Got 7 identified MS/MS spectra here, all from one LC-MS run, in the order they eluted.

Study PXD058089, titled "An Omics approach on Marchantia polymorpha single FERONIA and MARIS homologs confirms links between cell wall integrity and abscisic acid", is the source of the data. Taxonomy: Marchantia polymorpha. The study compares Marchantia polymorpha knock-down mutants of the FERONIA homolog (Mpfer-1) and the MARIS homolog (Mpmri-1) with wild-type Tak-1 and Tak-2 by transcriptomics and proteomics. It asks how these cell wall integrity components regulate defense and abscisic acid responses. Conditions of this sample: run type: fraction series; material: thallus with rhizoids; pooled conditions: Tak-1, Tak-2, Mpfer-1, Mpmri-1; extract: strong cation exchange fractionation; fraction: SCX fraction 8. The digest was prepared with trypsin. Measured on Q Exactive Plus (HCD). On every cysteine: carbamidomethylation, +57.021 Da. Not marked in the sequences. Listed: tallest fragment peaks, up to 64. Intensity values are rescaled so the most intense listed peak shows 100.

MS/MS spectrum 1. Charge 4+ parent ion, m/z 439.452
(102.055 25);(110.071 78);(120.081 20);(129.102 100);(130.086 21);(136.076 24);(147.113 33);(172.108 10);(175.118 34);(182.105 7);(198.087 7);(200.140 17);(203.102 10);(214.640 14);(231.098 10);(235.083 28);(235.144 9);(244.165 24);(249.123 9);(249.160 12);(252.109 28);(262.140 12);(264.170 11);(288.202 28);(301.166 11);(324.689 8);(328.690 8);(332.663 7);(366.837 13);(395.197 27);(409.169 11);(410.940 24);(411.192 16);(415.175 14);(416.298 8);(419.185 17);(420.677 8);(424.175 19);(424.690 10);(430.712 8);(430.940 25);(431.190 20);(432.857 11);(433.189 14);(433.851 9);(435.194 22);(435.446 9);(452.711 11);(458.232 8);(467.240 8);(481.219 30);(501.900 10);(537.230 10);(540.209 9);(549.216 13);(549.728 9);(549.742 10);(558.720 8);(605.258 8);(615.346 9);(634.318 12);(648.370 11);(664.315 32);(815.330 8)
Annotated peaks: 147.113 -> y1 +K; 262.140 -> y2 +D; 395.197 -> y7²⁺; 452.711 -> y8²⁺ +D; 481.219 -> y9²⁺ +G; 366.837 -> y10³⁺ +H; 501.900 -> y13³⁺ +YIE; 410.940 -> y14⁴⁺ +H; 252.109 -> b2 +NH; 415.175 -> b3 +Y; 129.102 -> y1-H2O; 130.086 -> y1-NH3; 235.083 -> b2-NH3; 435.194 -> p-NH3⁴⁺; 102.055 -> imm E; 110.071 -> imm H; 136.076 -> imm Y; 411.192 -> y14⁴⁺ M+1; 435.446 -> p-NH3⁴⁺ M+1
Plausible peptides: {"NHYIEHGDAGNREDK": "99%"}
Modified residues: none; Elemental formula: C72H107N25O27; Protein: Ribosomal protein L30 ferredoxin-like fold domain-containing protein (AXG93_4492s1460, A0A176W789); Precursor neutral mass: 1753.779 Da

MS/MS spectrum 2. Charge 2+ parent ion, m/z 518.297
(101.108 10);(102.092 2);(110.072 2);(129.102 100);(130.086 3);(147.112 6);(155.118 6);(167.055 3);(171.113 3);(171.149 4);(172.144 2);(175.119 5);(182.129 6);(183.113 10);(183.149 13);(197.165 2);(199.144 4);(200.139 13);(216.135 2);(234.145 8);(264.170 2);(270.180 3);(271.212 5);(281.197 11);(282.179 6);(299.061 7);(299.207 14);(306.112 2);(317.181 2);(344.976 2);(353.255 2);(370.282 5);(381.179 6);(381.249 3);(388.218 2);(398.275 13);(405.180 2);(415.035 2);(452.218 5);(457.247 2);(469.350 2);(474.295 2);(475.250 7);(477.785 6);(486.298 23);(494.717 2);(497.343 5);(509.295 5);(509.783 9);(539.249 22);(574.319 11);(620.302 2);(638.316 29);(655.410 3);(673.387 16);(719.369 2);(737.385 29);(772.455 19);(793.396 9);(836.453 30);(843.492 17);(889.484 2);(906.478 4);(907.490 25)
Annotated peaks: 147.112 -> y1 +K; 234.145 -> y2 +S; 381.179 -> y3 +M(+15.99); 452.218 -> y4 +A; 539.249 -> y5 +S; 638.316 -> y6 +V; 737.385 -> y7 +V; 836.453 -> y8 +V; 907.490 -> y9 +A; 200.139 -> b2 +KA; 299.207 -> b3 +V; 398.275 -> b4 +V; 497.343 -> b5 +V; 655.410 -> b7 +SA; 889.484 -> b9 +M(+15.99)S; 129.102 -> y1-H2O; 130.086 -> y1-NH3; 216.135 -> y2-H2O; 317.181 -> y3-CH4SO; 388.218 -> y4-CH4SO; 475.250 -> y5-CH4SO; 574.319 -> y6-CH4SO; 620.302 -> y6-H2O; 673.387 -> y7-CH4SO; 719.369 -> y7-H2O; 772.455 -> y8-CH4SO; 843.492 -> y9-CH4SO; 182.129 -> b2-H2O; 183.113 -> b2-NH3; 281.197 -> b3-H2O; 282.179 -> b3-NH3; 381.249 -> b4-NH3; 101.108 -> a1; 172.144 -> a2; 271.212 -> a3; 370.282 -> a4; 469.350 -> a5; 486.298 -> p-CH4SO²⁺; 509.295 -> p-H2O²⁺; 509.783 -> p-NH3²⁺; 171.113 -> int. AV; 171.149 -> int. VV-CO; 199.144 -> int. VV; 270.180 -> int. AVV; 306.112 -> int. SAM(+15.99); 405.180 -> int. VSAM(+15.99)
Plausible peptides: {"KAVVVSAM(+15.99)SK": "99%"}
Modified residues: oxidation on M8; Elemental formula: C44H82N12O14S; Protein: ACT domain-containing protein (AXG93_3491s1010, A0A176VPN1); Precursor neutral mass: 1034.579 Da

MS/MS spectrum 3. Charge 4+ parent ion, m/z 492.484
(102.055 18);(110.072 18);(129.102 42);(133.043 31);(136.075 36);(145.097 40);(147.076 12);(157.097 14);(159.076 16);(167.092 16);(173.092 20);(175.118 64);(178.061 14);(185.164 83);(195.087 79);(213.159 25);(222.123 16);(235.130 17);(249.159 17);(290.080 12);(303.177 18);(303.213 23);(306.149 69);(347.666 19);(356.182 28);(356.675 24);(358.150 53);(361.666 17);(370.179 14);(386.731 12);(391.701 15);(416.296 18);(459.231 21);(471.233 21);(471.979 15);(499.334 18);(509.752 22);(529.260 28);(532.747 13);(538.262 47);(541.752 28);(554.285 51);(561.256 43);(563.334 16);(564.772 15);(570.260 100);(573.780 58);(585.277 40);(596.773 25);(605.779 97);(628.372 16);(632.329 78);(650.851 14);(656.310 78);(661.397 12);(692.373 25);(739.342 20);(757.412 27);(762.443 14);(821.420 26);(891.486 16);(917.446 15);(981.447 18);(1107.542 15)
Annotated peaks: 175.118 -> y1 +R; 303.213 -> y2 +K; 416.296 -> y3 +L; 563.334 -> y4 +M(+15.99); 692.373 -> y5 +E; 821.420 -> y6 +E; 981.447 -> y7 +C; 541.752 -> y8²⁺ +T; 570.260 -> y9²⁺ +G; 605.779 -> y10²⁺ +A; 195.087 -> b2 +GH; 358.150 -> b3 +Y; 471.233 -> b4 +L; 585.277 -> b5 +N; 656.310 -> b6 +A; 499.334 -> y4-CH4SO; 628.372 -> y5-CH4SO; 917.446 -> y7-CH4SO; 509.752 -> y8-CH4SO²⁺; 532.747 -> y8-H2O²⁺; 538.262 -> y9-CH4SO²⁺; 561.256 -> y9-H2O²⁺; 573.780 -> y10-CH4SO²⁺; 596.773 -> y10-H2O²⁺; 370.179 -> b7-H2O²⁺; 167.092 -> a2; 145.097 -> int. AT-CO; 159.076 -> int. GT; 173.092 -> int. AT; 290.080 -> int. CE; 102.055 -> imm E; 110.072 -> imm H; 133.043 -> imm C(cam); 136.075 -> imm Y
Plausible peptides: {"GHYLNATAGTCEEM(+15.99)LKR": "99%"}
Modified residues: oxidation on M14; Elemental formula: C81H131N25O28S2; Protein: Ribulose bisphosphate carboxylase large chain (rbcL, P06292); Precursor neutral mass: 1965.907 Da

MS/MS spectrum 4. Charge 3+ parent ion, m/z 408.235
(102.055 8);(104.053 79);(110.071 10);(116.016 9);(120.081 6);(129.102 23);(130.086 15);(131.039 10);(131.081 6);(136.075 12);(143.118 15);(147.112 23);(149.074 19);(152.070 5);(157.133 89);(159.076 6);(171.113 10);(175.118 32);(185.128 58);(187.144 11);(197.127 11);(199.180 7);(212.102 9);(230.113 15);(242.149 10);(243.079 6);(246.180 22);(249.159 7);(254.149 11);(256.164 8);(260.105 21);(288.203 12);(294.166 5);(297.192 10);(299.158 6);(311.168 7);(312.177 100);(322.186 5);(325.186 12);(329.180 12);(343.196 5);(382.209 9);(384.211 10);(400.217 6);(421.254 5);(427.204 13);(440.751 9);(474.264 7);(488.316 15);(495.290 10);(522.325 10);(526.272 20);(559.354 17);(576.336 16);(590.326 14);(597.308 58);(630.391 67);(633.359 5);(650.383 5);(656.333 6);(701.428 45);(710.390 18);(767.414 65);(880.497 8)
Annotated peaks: 175.118 -> y1 +R; 312.177 -> y2 +H; 427.204 -> y3 +D; 526.272 -> y4 +V; 597.308 -> y5 +A; 299.158 -> y5²⁺; 710.390 -> y6 +I; 767.414 -> y7 +G; 384.211 -> y7²⁺; 880.497 -> y8 +I; 440.751 -> y8²⁺; 185.128 -> b2 +LA; 242.149 -> b3 +G; 343.196 -> b4 +T; 294.166 -> y2-H2O; 325.186 -> b4-H2O; 495.290 -> b6-H2O; 157.133 -> a2; 131.081 -> int. GT-CO; 143.118 -> int. IG-CO; 159.076 -> int. GT; 171.113 -> int. IG; 212.102 -> int. AGT-H2O; 230.113 -> int. AGT; 329.180 -> int. GTIG; 110.071 -> imm H
Plausible peptides: {"LAGTIGIAVDHR": "99%"}
Modified residues: none; Elemental formula: C53H91N17O16; Protein: 60S ribosomal protein L13 (AXG93_891s1000, A0A176VM06); Precursor neutral mass: 1221.683 Da

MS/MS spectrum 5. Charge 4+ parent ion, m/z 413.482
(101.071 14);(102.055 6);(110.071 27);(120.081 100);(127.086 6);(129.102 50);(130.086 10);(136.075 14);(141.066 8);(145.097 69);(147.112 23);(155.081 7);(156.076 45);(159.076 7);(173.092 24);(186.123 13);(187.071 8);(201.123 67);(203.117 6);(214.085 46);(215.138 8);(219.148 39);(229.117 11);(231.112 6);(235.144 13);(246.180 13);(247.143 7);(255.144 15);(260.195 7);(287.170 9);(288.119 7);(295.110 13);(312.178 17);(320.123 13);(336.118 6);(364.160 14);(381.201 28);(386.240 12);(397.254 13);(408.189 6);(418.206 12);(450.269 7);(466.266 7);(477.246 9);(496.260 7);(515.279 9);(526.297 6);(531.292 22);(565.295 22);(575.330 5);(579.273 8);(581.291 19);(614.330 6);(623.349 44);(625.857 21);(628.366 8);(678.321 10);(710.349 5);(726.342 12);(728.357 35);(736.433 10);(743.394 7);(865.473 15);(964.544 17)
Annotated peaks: 147.112 -> y1 +K; 260.195 -> y2 +I; 397.254 -> y3 +H; 526.297 -> y4 +E; 623.349 -> y5 +P; 312.178 -> y5²⁺; 736.433 -> y6 +L; 865.473 -> y7 +E; 964.544 -> y8 +V; 575.330 -> y10²⁺ +GK; 625.857 -> y11²⁺ +T; 173.092 -> b2 +TA; 288.119 -> b3 +D; 129.102 -> y1-H2O; 130.086 -> y1-NH3; 155.081 -> b2-H2O; 145.097 -> a2; 287.170 -> int. TGK; 364.160 -> int. PEH; 386.240 -> int. TGKV; 477.246 -> int. LPEH; 102.055 -> imm E; 110.071 -> imm H
Plausible peptides: {"TADITGKVELPEHIK": "99%"}
Modified residues: none; Elemental formula: C73H123N19O24; Precursor neutral mass: 1649.899 Da

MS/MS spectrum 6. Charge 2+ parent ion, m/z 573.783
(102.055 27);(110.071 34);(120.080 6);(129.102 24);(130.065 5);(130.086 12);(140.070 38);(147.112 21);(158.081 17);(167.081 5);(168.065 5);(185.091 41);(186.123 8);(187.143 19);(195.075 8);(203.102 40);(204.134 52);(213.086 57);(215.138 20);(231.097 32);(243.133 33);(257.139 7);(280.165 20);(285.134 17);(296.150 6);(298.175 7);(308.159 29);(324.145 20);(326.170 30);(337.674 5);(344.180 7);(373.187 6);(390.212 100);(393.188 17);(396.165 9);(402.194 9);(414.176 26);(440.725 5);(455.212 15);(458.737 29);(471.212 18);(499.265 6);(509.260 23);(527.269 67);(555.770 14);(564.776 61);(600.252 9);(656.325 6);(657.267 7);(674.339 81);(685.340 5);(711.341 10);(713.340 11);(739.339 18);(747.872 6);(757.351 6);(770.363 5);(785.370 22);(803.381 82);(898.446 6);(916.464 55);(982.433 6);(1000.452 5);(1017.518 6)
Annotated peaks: 147.112 -> y1 +K; 204.134 -> y2 +G; 390.212 -> y3 +W; 527.269 -> y4 +H; 674.339 -> y5 +F; 337.674 -> y5²⁺; 803.381 -> y6 +E; 402.194 -> y6²⁺; 916.464 -> y7 +L; 458.737 -> y7²⁺; 1017.518 -> y8 +T; 509.260 -> y8²⁺; 231.097 -> b2 +ET; 344.180 -> b3 +L; 757.351 -> b6 +EFH; 1000.452 -> b8 +WG; 129.102 -> y1-H2O; 130.086 -> y1-NH3; 186.123 -> y2-H2O; 373.187 -> y3-NH3; 785.370 -> y6-H2O; 393.188 -> y6-H2O²⁺; 898.446 -> y7-H2O; 213.086 -> b2-H2O; 326.170 -> b3-H2O; 455.212 -> b4-H2O; 739.339 -> b6-H2O; 982.433 -> b8-H2O; 102.055 -> a1; 203.102 -> a2; 564.776 -> p-H2O²⁺; 187.143 -> int. TL-CO; 215.138 -> int. TL; 243.133 -> int. LE; 257.139 -> int. FH-CO; 285.134 -> int. FH; 296.150 -> int. HW-CO; 324.145 -> int. HW; 396.165 -> int. EFH-H2O; 414.176 -> int. EFH; 471.212 -> int. FHW; 600.252 -> int. EFHW; 110.071 -> imm H; 120.080 -> imm F
Plausible peptides: {"ETLEFHWGK": "99%"}
Modified residues: none; Elemental formula: C54H75N13O15; Precursor neutral mass: 1145.551 Da

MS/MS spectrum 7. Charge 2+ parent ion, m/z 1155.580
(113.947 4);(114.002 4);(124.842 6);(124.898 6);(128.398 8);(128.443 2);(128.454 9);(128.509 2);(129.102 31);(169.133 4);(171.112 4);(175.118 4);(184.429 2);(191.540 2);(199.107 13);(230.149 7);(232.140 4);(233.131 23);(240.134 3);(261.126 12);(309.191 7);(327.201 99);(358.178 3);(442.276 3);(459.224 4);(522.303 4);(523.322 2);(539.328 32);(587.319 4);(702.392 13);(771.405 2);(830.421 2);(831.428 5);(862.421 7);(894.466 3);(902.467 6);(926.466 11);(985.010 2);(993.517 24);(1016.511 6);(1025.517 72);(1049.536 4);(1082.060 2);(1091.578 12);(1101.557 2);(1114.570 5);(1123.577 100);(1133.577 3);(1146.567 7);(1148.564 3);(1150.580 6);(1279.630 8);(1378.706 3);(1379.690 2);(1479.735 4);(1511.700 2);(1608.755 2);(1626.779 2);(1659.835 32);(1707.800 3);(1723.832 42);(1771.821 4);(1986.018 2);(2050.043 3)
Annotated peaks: 175.118 -> y1 +R; 232.140 -> y2 +G; 442.276 -> y4 +PL; 539.328 -> y5 +P; 702.392 -> y6 +Y; 831.428 -> y7 +E; 902.467 -> y8 +A; 1049.536 -> y9 +F; 1150.580 -> y10 +T; 1279.630 -> y11 +E; 1378.706 -> y12 +V; 1626.779 -> y14 +M(+15.99)T; 1723.832 -> y15 +P; 862.421 -> y15²⁺; 926.466 -> y16²⁺ +K; 2050.043 -> y18 +PT; 1025.517 -> y18²⁺; 1082.060 -> y19²⁺ +I; 261.126 -> b2 +M(+15.99)I; 358.178 -> b3 +P; 459.224 -> b4 +T; 587.319 -> b5 +K; 1608.755 -> b14; 1771.821 -> b15 +Y; 522.303 -> y5-NH3; 1659.835 -> y15-CH4SO; 830.421 -> y15-CH4SO²⁺; 894.466 -> y16-CH4SO²⁺; 1986.018 -> y18-CH4SO; 993.517 -> y18-CH4SO²⁺; 1016.511 -> y18-H2O²⁺; 523.322 -> b5-CH4SO; 233.131 -> a2; 1123.577 -> p-CH4SO²⁺; 1146.567 -> p-H2O²⁺; 171.112 -> int. LG; 199.107 -> int. PT; 230.149 -> int. TK; 309.191 -> int. PTK-H2O; 327.201 -> int. PTK
Plausible peptides: {"M(+15.99)IPTKPM(+15.99)TVETFAEYPPLGR": "99%"}
Modified residues: oxidation on M1 and oxidation on M7; Elemental formula: C104H164N24O31S2; Precursor neutral mass: 2309.145 Da